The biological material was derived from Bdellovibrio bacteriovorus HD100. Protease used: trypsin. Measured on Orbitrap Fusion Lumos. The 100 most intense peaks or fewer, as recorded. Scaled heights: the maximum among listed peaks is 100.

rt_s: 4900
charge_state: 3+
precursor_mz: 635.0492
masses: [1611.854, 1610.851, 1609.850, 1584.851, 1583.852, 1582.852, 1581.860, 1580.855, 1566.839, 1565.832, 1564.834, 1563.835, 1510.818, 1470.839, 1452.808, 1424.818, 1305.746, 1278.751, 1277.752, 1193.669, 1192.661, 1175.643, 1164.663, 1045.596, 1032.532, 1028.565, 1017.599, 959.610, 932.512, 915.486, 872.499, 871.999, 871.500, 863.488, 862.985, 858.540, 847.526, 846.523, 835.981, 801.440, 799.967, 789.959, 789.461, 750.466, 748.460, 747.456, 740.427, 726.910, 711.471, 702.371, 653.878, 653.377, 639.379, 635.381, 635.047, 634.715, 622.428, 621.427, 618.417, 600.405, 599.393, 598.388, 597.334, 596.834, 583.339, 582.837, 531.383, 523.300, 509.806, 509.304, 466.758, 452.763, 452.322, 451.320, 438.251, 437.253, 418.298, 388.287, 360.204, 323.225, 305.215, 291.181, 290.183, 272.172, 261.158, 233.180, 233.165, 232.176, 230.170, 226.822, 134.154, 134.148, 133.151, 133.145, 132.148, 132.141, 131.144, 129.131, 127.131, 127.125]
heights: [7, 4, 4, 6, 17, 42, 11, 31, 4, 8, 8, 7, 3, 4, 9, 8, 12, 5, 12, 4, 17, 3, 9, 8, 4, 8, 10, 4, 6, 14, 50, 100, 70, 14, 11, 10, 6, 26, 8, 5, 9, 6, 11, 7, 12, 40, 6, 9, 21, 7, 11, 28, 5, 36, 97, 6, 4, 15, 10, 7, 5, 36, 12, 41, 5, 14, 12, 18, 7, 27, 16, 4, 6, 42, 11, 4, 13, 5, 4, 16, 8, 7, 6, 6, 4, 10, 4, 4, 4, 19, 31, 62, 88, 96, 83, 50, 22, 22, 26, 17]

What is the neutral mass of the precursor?
Taking the proton mass 1.00728 off the m/z and then multiplying by 3 gives 1902.126 Da.

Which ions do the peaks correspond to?
reporter 127.125
reporter 127.131
reporter 129.131
reporter 131.144
reporter 132.141
reporter 132.148
reporter 133.145
reporter 133.151
reporter 134.148
reporter 134.154
y2-NH3²⁺ 291.181
intact tag 305.215
b3²⁺ 360.204
y1 451.320
y1+i 452.322
b5²⁺ 466.758
b6²⁺ 523.300
b7²⁺ 596.834
b7²⁺+i 597.334
y2 598.388
y2+i 599.393
precursor³⁺ 635.047
precursor³⁺+i 635.381
b8²⁺ 653.377
b8²⁺+i 653.878
b3-NH3 702.371
y3 711.471
b9²⁺ 726.910
b4-NH3 801.440
y4 858.540
b5-NH3 915.486
b5 932.512
a6 1017.599
b6-NH3 1028.565
b6 1045.596
a7 1164.663
b7-NH3 1175.643
b7 1192.661
b7+i 1193.669
a8 1277.752
a8+i 1278.751
b8 1305.746
a9 1424.818
b9 1452.808

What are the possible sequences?
(tmtpro)-EREVNLFLFK(tmtpro) 98%